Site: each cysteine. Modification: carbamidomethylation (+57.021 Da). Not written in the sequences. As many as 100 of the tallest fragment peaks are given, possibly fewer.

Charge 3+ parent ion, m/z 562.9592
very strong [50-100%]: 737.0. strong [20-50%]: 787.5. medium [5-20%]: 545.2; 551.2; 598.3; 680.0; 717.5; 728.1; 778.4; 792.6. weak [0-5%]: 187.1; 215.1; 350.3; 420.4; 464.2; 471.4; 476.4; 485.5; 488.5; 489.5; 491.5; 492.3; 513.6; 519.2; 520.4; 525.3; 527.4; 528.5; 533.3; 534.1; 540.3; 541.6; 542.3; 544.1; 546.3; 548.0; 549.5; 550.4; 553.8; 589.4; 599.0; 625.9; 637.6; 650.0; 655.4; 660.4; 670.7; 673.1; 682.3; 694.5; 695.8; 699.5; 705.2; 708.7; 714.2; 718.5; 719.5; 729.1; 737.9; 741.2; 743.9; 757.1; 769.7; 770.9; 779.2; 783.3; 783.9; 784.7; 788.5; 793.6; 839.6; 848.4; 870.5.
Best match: ITNYIQDLASHFHK
P(correct): 0.99
Runners-up: nothing close
Modifications: none; Chemical formula: C77H115N21O22; Cleavages seen: 5 of 13; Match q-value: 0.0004; Protein match: Arginine--tRNA ligase (argS, A6QER9); Position in protein: 496-509; Species: Staphylococcus aureus
Matched peaks: b2 215.1, a4 464.2, y4-NH3 or b10-H2O 2+ 551.2, y10-H2O 2+ 589.4, y10 2+ 598.3, y11 2+ 680.0, y12-H2O 2+ 728.1, y12 2+ 737.0, b13 2+ 770.9, y13 2+ 787.5

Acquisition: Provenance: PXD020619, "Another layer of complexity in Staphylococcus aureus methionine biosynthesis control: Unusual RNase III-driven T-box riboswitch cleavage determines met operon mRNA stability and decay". Species sampled: Staphylococcus aureus subsp. aureus str. Newman. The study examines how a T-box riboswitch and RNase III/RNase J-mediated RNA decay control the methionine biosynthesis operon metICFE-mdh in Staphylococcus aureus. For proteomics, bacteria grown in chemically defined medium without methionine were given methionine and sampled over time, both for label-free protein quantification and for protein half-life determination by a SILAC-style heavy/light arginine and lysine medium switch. Cleavage enzyme: trypsin. Note that fragmentation was by CID. Expect fragment mass errors of up to 0.5 m/z.